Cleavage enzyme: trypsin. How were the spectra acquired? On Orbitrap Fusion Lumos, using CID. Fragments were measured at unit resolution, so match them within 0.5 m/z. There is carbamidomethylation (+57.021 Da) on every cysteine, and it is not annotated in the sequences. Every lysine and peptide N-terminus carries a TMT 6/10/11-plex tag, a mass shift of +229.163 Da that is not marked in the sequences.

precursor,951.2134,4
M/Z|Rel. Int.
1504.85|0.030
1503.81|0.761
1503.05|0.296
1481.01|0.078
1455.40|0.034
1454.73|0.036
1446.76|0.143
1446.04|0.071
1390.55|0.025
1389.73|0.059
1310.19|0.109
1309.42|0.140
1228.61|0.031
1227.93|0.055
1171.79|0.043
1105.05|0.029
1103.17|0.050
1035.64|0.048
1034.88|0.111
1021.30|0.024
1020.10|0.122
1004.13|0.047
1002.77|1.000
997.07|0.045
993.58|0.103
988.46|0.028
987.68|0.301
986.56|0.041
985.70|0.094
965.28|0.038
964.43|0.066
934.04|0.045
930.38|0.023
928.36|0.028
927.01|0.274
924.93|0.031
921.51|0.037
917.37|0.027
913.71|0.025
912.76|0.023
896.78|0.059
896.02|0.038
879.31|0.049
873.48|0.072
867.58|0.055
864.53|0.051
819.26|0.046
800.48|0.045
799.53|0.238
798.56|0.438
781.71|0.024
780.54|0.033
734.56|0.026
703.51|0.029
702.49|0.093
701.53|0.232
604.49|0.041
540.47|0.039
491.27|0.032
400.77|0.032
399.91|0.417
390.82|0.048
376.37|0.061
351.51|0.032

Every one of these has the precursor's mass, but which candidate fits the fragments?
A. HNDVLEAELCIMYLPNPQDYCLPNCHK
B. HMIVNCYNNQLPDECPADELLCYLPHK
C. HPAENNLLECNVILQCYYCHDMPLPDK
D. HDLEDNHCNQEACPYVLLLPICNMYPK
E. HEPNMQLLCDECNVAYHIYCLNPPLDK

Option E. How many b and y ions does each candidate match? 2 for A, 5 for B, 13 for C, 4 for D and 24 for E.

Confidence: 99%
Interpreted peaks:
| m/z | ion |
|---|---|
| 376.37 | y1+ |
| 491.27 | y2+ |
| 604.49 | y3+ |
| 701.53 | y4+ |
| 798.56 | y5+ |
| 399.91 | y5++ |
| 912.76 | y6+ |
| 540.47 | b7++ |
| 734.56 | b10++ |
| 985.70 | b14++ |
| 1227.93 | b18++ |
| 1309.42 | b19++ |
| 1503.05 | b22++ |
| 1034.88 | b23+++ |
| 780.54 | y5-H2O+ |
| 927.01 | b13-H2O++ |
| 702.49 | y4+ iso1 |
| 799.53 | y5+ iso1 |